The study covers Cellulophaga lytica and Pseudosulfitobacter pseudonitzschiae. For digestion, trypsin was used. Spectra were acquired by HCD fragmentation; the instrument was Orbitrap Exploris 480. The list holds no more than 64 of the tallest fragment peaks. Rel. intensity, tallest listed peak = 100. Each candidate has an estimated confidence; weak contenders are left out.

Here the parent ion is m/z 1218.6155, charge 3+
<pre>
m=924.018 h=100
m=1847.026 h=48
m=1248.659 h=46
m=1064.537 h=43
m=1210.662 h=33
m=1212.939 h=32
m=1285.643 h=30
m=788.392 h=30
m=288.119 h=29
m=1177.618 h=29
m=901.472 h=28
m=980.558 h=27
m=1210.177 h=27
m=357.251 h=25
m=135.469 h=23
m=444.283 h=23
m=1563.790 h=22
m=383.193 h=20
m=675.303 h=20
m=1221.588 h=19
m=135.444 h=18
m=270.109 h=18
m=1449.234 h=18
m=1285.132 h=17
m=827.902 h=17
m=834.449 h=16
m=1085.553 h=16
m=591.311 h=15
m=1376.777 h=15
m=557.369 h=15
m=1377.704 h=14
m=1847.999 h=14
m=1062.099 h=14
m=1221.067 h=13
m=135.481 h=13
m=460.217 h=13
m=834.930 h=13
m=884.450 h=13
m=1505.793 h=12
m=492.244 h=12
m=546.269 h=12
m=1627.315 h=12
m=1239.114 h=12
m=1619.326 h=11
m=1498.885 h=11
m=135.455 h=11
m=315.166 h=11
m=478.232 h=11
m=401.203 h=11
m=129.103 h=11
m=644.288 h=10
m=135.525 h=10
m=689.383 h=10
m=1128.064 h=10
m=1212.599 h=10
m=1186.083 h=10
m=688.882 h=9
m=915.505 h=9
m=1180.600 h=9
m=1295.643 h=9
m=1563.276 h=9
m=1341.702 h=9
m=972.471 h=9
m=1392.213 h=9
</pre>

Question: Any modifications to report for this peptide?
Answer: No, none.

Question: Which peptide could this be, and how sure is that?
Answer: DATIQDLNTIKADITEEDYQKALYIIEENQR (high)

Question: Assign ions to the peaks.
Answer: 1248.659 = y10, 1064.537 = y8, 1212.939 = prec-NH3+++, 1285.643 = y21++ isotope, 788.392 = y6, 288.119 = b3, 1177.618 = y9, 901.472 = y7, 1563.790 = y26++ isotope, 383.193 = b4-H2O, 675.303 = y5, 270.109 = b3-H2O, 1449.234 = y24++, 1285.132 = y21++, 834.449 = y13++, 1085.553 = b10, 1376.777 = y11, 884.450 = y7-NH3, 1505.793 = y25++, 546.269 = y4, 1627.315 = y27++, 1239.114 = b22++, 1619.326 = b28++, 401.203 = b4, 644.288 = b6, 689.383 = y11++ isotope, 1128.064 = y18++, 1212.599 = prec-H2O+++, 688.882 = y11++, 1295.643 = b23++, 1563.276 = y26++, 1341.702 = y22++, 972.471 = b9, 1392.213 = y23++
Further peaks fit a co-eluting peptide: VNTYLPNHDTSGLEILILSPLK (2+), giving 315.166 = b3, 357.251 = y3, 444.283 = y4, 478.232 = b4, 557.369 = y5, 591.311 = b5, 1498.885 = y14, 1847.026 = y17